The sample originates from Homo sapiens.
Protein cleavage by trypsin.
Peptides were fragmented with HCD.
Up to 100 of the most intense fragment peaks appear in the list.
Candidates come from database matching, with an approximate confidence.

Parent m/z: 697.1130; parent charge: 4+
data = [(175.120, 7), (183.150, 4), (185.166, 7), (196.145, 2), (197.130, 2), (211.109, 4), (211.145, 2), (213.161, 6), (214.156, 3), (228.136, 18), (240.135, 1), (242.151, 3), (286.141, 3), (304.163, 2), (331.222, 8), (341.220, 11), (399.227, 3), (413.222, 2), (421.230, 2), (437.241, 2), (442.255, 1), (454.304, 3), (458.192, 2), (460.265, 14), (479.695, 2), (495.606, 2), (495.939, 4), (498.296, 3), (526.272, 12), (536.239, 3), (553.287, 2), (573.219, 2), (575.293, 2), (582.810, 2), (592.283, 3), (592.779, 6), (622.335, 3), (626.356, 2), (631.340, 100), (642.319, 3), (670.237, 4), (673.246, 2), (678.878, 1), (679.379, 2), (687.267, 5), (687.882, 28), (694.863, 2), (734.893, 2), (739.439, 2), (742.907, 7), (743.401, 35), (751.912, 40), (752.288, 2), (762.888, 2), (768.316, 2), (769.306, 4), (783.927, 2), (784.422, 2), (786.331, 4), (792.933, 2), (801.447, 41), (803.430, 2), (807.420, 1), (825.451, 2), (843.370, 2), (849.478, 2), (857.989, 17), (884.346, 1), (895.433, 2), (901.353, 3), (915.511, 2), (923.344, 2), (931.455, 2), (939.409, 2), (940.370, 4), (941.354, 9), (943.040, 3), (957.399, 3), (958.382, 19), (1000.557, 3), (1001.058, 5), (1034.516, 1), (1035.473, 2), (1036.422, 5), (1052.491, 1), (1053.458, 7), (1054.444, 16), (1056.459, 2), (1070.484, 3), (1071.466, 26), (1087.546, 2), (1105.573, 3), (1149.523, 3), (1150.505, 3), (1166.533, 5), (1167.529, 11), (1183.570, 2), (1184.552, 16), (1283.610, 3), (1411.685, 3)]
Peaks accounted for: 175.120 = y1; 183.150 = LP-CO internal; 185.166 = LV-CO internal; 211.109 = b2-NH3; 211.145 = LP internal; 213.161 = LV internal; 214.156 = QL-CO internal; 228.136 = b2; 242.151 = QL internal; 286.141 = DGL internal; 331.222 = y2; 341.220 = LVQ internal; 399.227 = DGLL internal; 413.222 = y6²⁺; 421.230 = y10³⁺; 437.241 = PLPE internal; 442.255 = y3-H2O; 454.304 = LLVQ internal; 458.192 = b4; 460.265 = y3; 526.272 = y8²⁺; 573.219 = b5; 575.293 = y4; 582.810 = y9²⁺; 622.335 = y10-H2O²⁺; 631.340 = y10²⁺; 670.237 = b6-NH3; 678.878 = y11-H2O²⁺; 679.379 = y11-H2O²⁺ iso1; 687.267 = b6; 687.882 = y11²⁺; 742.907 = y12-H2O²⁺; 743.401 = y12-NH3²⁺; 751.912 = y12²⁺; 768.316 = b7-H2O; 769.306 = b7-NH3; 786.331 = b7; 792.933 = y13-NH3²⁺; 801.447 = y13²⁺; 807.420 = y6-H2O; 849.478 = y14-NH3²⁺; 857.989 = y14²⁺; 901.353 = b8; 940.370 = b9-H2O; 941.354 = b9-NH3; 943.040 = y16²⁺; 958.382 = b9; 1000.557 = y17²⁺; 1001.058 = y17²⁺ iso1; 1034.516 = y8-NH3; 1053.458 = b10-H2O; 1054.444 = b10-NH3; 1071.466 = b10; 1166.533 = b11-H2O; 1167.529 = b11-NH3; 1184.552 = b11; 1283.610 = b12; 1411.685 = b13
Leading candidate: LNN(+0.98)DDNVDGLLVQLPLPEHIDERR 95%
PTMs: deamidation on N3; Calculated monoisotopic mass: 2784.4042 Da; Precursor error: +6.7 ppm; Explained intensity: 85%; Protein: Bifunctional methylenetetrahydrofolate dehydrogenase/cyclohydrolase, mitochondrial (MTHFD2, P13995); Species: Homo sapiens; Measured neutral mass: 2784.423 Da; Residues whose order the peaks leave open: L1-N2, N3-D4, P17-E18, H19-I20